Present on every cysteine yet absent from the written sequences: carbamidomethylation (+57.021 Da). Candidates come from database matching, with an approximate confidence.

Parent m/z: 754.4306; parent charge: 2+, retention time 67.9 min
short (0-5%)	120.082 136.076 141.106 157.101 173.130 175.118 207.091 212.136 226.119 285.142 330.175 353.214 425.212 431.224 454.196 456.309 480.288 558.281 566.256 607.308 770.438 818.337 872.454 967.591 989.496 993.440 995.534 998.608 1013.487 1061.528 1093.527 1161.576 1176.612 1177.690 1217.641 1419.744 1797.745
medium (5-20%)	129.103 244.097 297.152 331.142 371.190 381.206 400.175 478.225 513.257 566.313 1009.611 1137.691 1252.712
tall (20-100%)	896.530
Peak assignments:
- a2, 129.103
- y1, 175.118
- int PQ, 226.119
- b4, 371.190
- y8, 896.530
- y9, 1009.611
- y10, 1137.691
- b12-NH3, 1217.641
- y11, 1252.712
Best hit: GVVDQIPQLVQGVR (probable)
PTMs: none
Monoisotopic mass: 1506.8518 Da
Explained intensity: 47%

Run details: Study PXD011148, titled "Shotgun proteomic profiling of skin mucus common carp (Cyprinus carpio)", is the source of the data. Sample from Cyprinus carpio. Recorded for this sample: material: skin mucus; treatment: non-exposed control; group: non-exposed control. Digestion was done with trypsin. The spectra were recorded on TripleTOF 5600.